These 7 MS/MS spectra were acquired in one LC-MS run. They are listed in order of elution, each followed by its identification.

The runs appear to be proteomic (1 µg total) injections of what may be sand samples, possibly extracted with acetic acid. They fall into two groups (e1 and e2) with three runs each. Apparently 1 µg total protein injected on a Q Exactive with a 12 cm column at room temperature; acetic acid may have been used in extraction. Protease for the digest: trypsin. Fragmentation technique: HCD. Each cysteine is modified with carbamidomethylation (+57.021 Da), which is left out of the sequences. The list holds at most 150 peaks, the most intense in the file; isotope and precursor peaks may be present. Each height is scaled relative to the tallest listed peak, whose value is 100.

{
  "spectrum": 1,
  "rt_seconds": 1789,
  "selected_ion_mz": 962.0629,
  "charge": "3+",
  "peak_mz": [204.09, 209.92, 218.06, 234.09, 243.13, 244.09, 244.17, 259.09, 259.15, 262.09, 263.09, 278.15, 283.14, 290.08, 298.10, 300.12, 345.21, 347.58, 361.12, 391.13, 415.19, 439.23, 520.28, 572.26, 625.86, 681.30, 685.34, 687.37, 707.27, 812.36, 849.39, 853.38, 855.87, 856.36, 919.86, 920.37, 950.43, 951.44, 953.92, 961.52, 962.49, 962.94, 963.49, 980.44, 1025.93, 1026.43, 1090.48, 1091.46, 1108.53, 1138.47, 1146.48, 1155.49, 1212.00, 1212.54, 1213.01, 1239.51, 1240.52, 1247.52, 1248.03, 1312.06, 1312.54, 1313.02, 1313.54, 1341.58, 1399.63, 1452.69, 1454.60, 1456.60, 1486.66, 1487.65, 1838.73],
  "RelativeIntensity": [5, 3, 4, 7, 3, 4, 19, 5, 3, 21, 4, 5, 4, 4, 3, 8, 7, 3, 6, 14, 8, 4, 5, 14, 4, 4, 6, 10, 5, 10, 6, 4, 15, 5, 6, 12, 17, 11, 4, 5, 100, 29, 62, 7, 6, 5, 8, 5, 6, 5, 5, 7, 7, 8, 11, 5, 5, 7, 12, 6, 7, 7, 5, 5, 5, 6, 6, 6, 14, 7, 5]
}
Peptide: TCEANEELVSCHNTCEPQCGYTPK
Confidence in the match: 99%
Chemical formula: C115H178N34O45S4; Monoisotopic mass: 2883.1568 Da; Mass error: +3.5 ppm; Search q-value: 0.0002
Identified fragments: b2 262.09; y2 244.17; y8 950.43; b3 391.13; y15++ 13C 920.37; y21++ 13C 1248.03; y8 13C 951.44; y18++ 1090.48; y21++ 1247.52; y20++ 1212.00; a2 234.09; y3 345.21; y15++ 919.86; int CEA 361.12; y12 1454.60; y17++ 1025.93; y22++ 1312.06; y17++ 13C 1026.43; y15 1838.73; y10 1239.51; y10 13C 1240.52; b12-NH3++ 707.27; y19-NH3++ 1146.48; y7 853.38; b2 13C 263.09

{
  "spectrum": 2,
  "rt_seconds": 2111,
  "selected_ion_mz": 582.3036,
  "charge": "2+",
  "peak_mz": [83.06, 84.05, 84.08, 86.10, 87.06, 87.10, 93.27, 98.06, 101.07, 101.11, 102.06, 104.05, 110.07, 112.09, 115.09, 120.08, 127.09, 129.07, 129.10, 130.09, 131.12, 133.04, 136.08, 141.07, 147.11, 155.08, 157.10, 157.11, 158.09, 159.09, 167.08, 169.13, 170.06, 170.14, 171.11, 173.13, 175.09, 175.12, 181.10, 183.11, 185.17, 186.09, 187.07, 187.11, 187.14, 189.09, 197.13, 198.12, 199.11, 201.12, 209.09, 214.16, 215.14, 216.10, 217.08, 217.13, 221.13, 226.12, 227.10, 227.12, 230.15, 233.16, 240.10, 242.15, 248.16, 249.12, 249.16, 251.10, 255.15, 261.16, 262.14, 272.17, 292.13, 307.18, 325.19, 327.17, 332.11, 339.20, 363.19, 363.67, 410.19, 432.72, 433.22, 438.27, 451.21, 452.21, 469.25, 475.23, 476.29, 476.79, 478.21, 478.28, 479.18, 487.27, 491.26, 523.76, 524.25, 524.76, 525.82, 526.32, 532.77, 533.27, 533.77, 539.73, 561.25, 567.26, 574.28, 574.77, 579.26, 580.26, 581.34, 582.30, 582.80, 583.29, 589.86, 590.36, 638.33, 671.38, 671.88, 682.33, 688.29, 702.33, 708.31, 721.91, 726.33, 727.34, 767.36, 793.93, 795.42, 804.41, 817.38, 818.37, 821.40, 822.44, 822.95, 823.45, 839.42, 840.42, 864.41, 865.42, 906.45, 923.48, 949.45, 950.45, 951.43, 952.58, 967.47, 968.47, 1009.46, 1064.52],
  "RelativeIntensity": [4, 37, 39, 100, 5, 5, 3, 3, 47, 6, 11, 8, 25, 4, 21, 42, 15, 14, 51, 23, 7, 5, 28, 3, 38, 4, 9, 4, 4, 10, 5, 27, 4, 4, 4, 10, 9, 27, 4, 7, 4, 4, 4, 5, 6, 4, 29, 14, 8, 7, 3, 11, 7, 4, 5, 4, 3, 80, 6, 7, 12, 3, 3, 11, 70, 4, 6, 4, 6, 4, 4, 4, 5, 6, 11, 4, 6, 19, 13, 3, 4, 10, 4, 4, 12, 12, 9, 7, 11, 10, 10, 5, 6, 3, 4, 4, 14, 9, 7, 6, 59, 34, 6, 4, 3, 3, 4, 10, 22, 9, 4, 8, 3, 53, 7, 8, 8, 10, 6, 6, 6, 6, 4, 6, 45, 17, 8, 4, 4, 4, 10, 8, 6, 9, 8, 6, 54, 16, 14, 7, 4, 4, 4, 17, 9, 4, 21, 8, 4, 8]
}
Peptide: VPQIFTDDTK
Confidence in the match: 99%
Chemical formula: C52H82N12O18; Monoisotopic mass: 1162.5870 Da; Mass error: +4.8 ppm; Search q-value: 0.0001
Identified fragments: L/I immonium 86.10; int PQ 226.12; y2 248.16; y9++ 532.77; y7 839.42; y1-H2O 129.10; Q immonium 101.07; y6 726.33; F immonium 120.08; K-NH3 immonium 84.08; y1 147.11; Q-NH3 immonium 84.05; y9++ 13C 533.27; b2 197.13; a2 169.13; y1-NH3 130.09; y5 579.26; y8 967.47; int PQI 339.20; y8-NH3 950.45; y6 13C 727.34; y7 13C 840.42; y9-NH3++ 524.25; int PQ-CO 198.12; y3 363.19; y2-H2O 230.15; b3 325.19; int QI 242.15; int QI-CO 214.16; y4 478.21; y9-NH3++ 13C 524.76; y8 13C 968.47; y9 1064.52; y8-H2O++ 475.23; int PQ 13C 227.12; y2 13C 249.16; int FTDD 479.18; int TDD 332.11; b3-H2O 307.18; K immonium 101.11; y9++ 13C2 533.77; y7-H2O 821.40; int TD 217.08; L/I immonium 13C 87.10; int FT 249.12; int IF 261.16; y9-H2O++ 523.76; b4 438.27; y6-H2O 708.31; int TD-CO 189.09; a2 13C 170.14; int FT-CO 221.13; y6++ 363.67; y5-H2O 561.25; int IF-CO 233.16

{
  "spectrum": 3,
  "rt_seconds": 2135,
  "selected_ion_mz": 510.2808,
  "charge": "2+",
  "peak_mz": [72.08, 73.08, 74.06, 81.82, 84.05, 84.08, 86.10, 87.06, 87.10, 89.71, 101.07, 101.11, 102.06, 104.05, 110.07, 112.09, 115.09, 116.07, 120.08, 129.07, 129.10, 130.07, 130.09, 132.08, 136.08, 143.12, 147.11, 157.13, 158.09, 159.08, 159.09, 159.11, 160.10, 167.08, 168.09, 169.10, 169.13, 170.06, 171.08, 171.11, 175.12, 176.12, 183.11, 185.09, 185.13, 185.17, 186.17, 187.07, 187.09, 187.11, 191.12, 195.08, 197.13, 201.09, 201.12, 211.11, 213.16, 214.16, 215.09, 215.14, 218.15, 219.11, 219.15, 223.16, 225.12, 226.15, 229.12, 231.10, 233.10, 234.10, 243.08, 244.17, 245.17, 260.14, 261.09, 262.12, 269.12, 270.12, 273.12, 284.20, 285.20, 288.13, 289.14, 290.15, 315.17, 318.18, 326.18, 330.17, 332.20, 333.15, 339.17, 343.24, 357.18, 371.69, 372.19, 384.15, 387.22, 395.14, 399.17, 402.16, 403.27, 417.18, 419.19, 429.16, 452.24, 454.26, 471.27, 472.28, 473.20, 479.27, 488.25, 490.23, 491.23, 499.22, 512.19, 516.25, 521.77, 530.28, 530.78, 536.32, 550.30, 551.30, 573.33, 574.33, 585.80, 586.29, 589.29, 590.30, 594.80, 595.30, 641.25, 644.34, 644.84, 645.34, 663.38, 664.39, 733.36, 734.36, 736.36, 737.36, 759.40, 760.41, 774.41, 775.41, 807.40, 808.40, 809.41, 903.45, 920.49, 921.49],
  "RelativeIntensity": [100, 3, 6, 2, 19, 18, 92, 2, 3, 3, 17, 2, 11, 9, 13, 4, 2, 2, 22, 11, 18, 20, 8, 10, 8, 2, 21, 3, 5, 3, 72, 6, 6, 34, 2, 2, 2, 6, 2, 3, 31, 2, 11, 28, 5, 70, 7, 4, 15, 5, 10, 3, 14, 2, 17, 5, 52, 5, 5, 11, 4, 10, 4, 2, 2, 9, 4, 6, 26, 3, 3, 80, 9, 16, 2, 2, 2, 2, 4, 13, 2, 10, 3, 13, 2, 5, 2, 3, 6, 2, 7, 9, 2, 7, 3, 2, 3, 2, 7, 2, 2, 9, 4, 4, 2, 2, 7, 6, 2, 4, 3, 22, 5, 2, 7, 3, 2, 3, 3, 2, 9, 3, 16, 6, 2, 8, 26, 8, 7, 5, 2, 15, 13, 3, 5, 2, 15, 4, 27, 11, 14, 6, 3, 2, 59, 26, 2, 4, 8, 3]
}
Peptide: VLAFVAEDR
Confidence in the match: 99%
Chemical formula: C46H74N12O14; Monoisotopic mass: 1018.5447 Da; Mass error: +2.3 ppm; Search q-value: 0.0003
Identified fragments: V immonium 72.08; L/I immonium 86.10; a2 185.17; y7 807.40; b2 213.16; y1 175.12; y6 736.36; y5 589.29; y7 13C 808.40; y4 490.23; F immonium 120.08; E-H2O immonium 84.05; y2 290.15; b3 284.20; y6 13C 737.36; E immonium 102.06; y5 13C 590.30; y8 920.49; a2 13C 186.17; int LAF 332.20; b2 13C 214.16; y1-NH3 158.09; y4 13C 491.23; int AFV 318.18; R-NH3 immonium 112.09; y3 419.19; y2-NH3 273.12; y8-NH3 903.45; L/I immonium 13C 87.10; V immonium 13C 73.08; y8 13C 921.49; y7 13C2 809.41; b3 13C 285.20; y4-NH3 473.20; y8-NH3++ 452.24; y3-NH3 402.16; y1 13C 176.12

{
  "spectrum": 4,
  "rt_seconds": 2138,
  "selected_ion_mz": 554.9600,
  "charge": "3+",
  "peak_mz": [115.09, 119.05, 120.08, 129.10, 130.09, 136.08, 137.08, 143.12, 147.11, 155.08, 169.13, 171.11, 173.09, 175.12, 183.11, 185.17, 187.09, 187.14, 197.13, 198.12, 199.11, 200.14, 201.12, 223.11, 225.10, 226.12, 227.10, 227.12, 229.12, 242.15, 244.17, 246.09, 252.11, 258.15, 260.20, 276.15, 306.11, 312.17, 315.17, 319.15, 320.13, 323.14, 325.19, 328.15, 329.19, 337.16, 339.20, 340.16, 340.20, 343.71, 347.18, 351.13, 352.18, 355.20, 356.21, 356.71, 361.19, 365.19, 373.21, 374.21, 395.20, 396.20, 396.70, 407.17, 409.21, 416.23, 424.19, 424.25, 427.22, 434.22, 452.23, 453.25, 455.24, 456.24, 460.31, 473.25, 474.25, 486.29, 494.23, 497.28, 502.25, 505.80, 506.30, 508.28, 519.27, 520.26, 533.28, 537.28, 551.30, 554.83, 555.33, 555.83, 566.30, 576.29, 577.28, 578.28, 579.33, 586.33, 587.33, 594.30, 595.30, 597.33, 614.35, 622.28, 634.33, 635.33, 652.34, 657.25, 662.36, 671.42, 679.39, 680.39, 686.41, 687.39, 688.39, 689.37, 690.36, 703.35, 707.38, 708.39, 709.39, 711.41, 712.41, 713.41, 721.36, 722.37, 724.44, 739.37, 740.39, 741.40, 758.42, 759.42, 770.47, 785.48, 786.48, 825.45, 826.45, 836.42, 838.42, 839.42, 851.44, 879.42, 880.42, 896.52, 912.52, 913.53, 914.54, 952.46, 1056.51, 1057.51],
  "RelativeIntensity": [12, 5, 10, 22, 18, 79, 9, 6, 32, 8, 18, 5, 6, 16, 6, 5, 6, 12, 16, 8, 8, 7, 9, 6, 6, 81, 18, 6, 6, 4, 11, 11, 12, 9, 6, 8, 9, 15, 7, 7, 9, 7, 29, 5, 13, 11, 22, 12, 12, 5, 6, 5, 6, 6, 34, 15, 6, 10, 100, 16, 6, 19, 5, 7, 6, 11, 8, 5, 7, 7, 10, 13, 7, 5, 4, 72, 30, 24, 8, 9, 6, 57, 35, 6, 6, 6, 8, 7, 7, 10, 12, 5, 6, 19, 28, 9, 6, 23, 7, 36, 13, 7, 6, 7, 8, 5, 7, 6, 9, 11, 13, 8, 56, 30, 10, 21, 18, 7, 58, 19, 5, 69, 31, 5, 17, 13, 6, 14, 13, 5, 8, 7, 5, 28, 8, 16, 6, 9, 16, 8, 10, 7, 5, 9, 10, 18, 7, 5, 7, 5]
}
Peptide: QAHSLGLMNPQIPEK
Confidence in the match: 99%
Chemical formula: C72H119N21O22S; Monoisotopic mass: 1661.8559 Da; Mass error: +1.3 ppm; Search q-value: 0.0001
Identified fragments: y3 373.21; y6 711.41; b7 707.38; b6 594.30; y6++ 356.21; y1 147.11; y6 13C 712.41; b6-NH3 577.28; y4 486.29; int PQI 339.20; y1-H2O 129.10; b7-H2O 689.37; b7 13C 708.39; a4 396.20; b6-H2O 576.29; b7-NH3 690.36; y1-NH3 130.09; y3 13C 374.21; b8 838.42; y7 825.45; y6++ 13C 356.71; int NPQI 453.25; a7 679.39; b6 13C 595.30; int NPQ 340.16; b3 337.16; y2-H2O 258.15; b6-NH3 13C 578.28; b4 424.19; b8 13C 839.42; y2 276.15; a7 13C 680.39; b4-NH3 407.17; b5 537.28; b3-H2O 319.15; y5-NH3 597.33; y5 614.35; y3-H2O 355.20; b5-H2O 519.27; int HSLG 395.20; a6 566.30; y7 13C 826.45; y6 13C2 713.41; b9 952.46; b7 13C2 709.39
Probable co-eluting peptide: VPQVPETVLK [z=2] - b2 197.13; y2 260.20; b3 325.19; b4 424.25; y4 460.31; y6 686.41; y7 785.48; y8 913.53

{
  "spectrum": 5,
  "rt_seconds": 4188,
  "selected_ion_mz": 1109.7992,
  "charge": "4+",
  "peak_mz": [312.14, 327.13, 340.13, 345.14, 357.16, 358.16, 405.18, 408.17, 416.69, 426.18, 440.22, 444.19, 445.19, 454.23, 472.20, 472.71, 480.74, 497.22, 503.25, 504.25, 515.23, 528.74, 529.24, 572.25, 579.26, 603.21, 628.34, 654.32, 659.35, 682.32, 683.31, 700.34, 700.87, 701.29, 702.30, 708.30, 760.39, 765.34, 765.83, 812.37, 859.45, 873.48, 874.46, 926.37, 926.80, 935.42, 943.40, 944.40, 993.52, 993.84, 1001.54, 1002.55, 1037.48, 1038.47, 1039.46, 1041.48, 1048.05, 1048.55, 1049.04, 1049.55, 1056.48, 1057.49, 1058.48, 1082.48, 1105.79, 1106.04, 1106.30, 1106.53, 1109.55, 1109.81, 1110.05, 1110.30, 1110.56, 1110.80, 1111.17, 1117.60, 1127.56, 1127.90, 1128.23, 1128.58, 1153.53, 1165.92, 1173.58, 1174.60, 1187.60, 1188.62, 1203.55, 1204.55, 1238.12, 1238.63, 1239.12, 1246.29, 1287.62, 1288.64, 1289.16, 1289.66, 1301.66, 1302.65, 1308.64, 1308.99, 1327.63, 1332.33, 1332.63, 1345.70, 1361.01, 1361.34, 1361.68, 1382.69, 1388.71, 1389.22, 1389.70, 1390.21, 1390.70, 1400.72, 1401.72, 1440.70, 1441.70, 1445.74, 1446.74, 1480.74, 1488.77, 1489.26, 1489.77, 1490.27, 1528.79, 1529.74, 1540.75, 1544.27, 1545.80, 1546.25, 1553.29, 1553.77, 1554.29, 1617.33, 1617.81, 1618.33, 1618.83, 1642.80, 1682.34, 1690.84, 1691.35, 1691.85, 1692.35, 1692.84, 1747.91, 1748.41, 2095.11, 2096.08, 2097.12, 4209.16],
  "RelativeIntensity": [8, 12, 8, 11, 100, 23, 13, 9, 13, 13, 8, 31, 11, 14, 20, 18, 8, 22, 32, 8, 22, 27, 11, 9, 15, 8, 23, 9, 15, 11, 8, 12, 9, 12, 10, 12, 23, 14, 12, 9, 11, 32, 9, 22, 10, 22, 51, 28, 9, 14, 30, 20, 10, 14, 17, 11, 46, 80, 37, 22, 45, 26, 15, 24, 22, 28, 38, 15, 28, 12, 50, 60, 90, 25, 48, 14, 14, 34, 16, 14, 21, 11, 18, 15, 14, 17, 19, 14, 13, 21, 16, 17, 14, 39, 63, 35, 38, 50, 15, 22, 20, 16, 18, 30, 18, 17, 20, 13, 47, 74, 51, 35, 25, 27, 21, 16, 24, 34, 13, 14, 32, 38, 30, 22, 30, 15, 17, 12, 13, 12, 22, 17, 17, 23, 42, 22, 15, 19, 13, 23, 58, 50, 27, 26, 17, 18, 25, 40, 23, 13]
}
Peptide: CPVSAGENQIFEQSISITENHPAGEVIQVNWQLTRPDSGK
Confidence in the match: 98%
Chemical formula: C191H299N55O65S; Monoisotopic mass: 4435.1503 Da; Mass error: +3.9 ppm; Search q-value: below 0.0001
Identified fragments: b3 357.16; y19++ 13C 1048.55; y25++ 13C 1389.22; y30++ 13C 1691.35; b9 943.40; y11 13C 1302.65; y30++ 13C2 1691.85; y25++ 1388.71; y19++ 1048.05; b10 1056.48; y23++ 1288.64; y27++ 13C 1489.26; y11 1301.66; y30+++ 13C 1127.90; y5 503.25; y8 873.48; y27++ 1488.77; b4 444.19; y9 1001.54; y27++ 13C2 1489.77; y13 1528.79; b9 13C 944.40; y12 1400.72; y30++ 13C3 1692.35; b10 13C 1057.49; y19 2095.11; y30++ 1690.84; b3 13C 358.16; y29++ 1617.33; y7 760.39; b5 515.23; b5-H2O 497.22; y27++ 13C3 1490.27; b9-NH3 926.37; y12 13C 1401.72; y22++ 13C 1238.63; y9 13C 1002.55; b11 1203.55; y21++ 1173.58; b10-NH3 1039.46; y30+++ 13C2 1128.23; y22++ 13C2 1239.12; b10 13C2 1058.48; y6 659.35; int PAGEV 454.23; y30+++ 1127.56; y10 1187.60; b10-H2O 1038.47; b11 13C 1204.55; y22++ 1238.12; b4-H2O 426.18; b37+++ 1382.69; y30-NH3++ 1682.34; int FEQ 405.18; y28-NH3++ 1544.27; int EQS-H2O 327.13; b7 701.29; y23+++ 859.45; int EQS 345.14; b4 13C 445.19; b7 13C 702.30; b6 572.25; y12++ 700.87; y5 13C 504.25

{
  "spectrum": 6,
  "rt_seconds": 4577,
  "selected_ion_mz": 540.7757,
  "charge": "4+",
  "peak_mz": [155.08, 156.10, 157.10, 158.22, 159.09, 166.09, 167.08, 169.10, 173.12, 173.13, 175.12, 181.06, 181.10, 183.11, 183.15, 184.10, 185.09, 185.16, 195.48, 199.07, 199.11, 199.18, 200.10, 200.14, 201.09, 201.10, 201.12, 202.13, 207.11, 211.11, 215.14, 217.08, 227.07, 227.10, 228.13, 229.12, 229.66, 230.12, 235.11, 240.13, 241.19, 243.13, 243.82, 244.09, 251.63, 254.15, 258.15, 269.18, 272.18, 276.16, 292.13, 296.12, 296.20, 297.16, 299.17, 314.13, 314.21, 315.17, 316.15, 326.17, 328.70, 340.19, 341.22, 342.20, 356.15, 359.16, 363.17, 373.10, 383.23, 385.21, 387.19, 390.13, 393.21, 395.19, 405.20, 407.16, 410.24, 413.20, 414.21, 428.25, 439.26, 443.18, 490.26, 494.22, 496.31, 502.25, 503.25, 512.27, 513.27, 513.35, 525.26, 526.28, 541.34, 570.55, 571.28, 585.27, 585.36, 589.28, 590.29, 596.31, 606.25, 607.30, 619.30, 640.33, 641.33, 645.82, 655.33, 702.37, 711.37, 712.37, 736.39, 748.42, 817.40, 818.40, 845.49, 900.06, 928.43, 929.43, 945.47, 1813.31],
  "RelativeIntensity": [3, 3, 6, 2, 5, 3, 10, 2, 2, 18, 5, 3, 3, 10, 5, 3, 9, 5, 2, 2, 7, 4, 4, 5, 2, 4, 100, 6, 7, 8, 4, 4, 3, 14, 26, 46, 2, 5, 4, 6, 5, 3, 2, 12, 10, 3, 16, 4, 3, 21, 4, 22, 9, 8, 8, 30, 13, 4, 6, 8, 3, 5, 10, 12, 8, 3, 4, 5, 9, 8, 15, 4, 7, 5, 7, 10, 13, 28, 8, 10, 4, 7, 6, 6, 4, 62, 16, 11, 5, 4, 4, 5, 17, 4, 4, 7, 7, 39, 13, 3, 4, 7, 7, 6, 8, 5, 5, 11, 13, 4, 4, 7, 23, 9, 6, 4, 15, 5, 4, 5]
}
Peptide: DLLPSEVVQAYQDLSPEEK
Confidence in the match: 99%
Chemical formula: C95H150N22O35; Monoisotopic mass: 2159.0634 Da; Mass error: +4.8 ppm; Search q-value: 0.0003
Identified fragments: a2 201.12; y4 502.25; b2 229.12; y5 589.28; int PSE 314.13; int PSEV 413.20; int VQ 228.13; y7 817.40; int PSE-H2O 296.12; y2 276.16; y2-H2O 258.15; y4 13C 503.25; y3-H2O 387.19; y8-NH3 928.43; int PE 227.10; a3 314.21; y5 13C 590.29; b3 342.20; int QD 244.09; y6 702.37; int PSEVV 512.27; int PS-H2O 167.08; int YQD 407.16; y4++ 251.63; int PS 185.09; y7 13C 818.40; int PEE 356.15; int PSEV 13C 414.21; b2-H2O 211.11; int VQA 299.17; int AY-CO 207.11; int SPEE 443.18; int PE-CO 199.11; y3 405.20; int PS-CO 157.10; a2 13C 202.13; int SEV 316.15; int PSEVVQ 640.33; y8-NH3 13C 929.43; b6 655.33; b5 526.28; b2 13C 230.12; int VQ-CO 200.14; int QAY 363.17; y5-H2O 571.28; int QA 200.10; b4 439.26; int YQ 292.13; int SE 217.08; int AY 235.11; b7-H2O 736.39; int SE-H2O 199.07

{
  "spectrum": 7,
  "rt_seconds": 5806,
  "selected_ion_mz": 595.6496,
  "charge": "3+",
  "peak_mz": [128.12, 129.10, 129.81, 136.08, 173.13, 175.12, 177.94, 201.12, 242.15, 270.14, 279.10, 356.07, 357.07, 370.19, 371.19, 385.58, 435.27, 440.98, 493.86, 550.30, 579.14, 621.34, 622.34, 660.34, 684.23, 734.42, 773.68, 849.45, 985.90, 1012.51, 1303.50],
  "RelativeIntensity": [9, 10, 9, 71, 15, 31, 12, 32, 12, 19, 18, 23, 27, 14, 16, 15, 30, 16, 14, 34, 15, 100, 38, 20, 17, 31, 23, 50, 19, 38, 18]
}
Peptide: LSSLQMIYDIADFIR
Confidence in the match: 99%
Chemical formula: C81H129N19O24S; Monoisotopic mass: 1783.9179 Da; Mass error: +5.1 ppm; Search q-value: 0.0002
Identified fragments: y5 621.34; Y immonium 136.08; y7 849.45; y5 13C 622.34; y8 1012.51; y4 550.30; b2 201.12; y1 175.12; y6 734.42; y3 435.27; b6 660.34; b3-H2O 270.14; int YD 279.10; a2 173.13; int LQ 242.15